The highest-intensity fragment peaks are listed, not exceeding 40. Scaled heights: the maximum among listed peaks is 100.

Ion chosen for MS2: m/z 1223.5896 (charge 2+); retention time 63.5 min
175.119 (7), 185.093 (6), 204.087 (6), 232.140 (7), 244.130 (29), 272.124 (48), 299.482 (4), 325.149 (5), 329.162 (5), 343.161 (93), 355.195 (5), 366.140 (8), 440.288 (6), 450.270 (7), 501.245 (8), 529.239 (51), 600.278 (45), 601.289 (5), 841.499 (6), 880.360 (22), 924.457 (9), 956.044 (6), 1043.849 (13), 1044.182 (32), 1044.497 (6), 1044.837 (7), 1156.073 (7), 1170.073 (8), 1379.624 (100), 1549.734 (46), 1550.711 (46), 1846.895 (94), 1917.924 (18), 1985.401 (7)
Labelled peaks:
- 175.119: y_1 +R
- 232.140: y_2 +G
- 880.360: y_8
- 1379.624: y_13
- 1549.734: y_15 +GL
- 1846.895: y_18 +PSI
- 1917.924: y_19 +A
- 272.124: b_2 +[Carbamidomethyl]-DV
- 343.161: b_3 +A
- 529.239: b_4 +W
- 600.278: b_5 +A
- 325.149: b_3-H2O
- 244.130: a_2
- 501.245: a_4
- 185.093: internal-PS
- 329.162: internal-AWA
- 355.195: internal-PSIG
Possible identities:
1. [Carbamidomethyl]-DVAWAPSIGLPTSTIASC[Carbamidomethyl]SQDGR (less likely, 35%)
Observed mass: 2445.165 Da

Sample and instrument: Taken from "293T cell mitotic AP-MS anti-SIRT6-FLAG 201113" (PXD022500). The sample analysed here came from Homo sapiens. Recorded for this sample: strain: HEK293T; material: cells; treatment: paclitaxel (mitotic arrest); time: mitosis; medium: DMEM with 10% fetal bovine serum; extract: anti-FLAG immunoprecipitation, in-gel digest. The protease used was trypsin. The mass spectrometer used was Q Exactive HF, with HCD as the fragmentation method.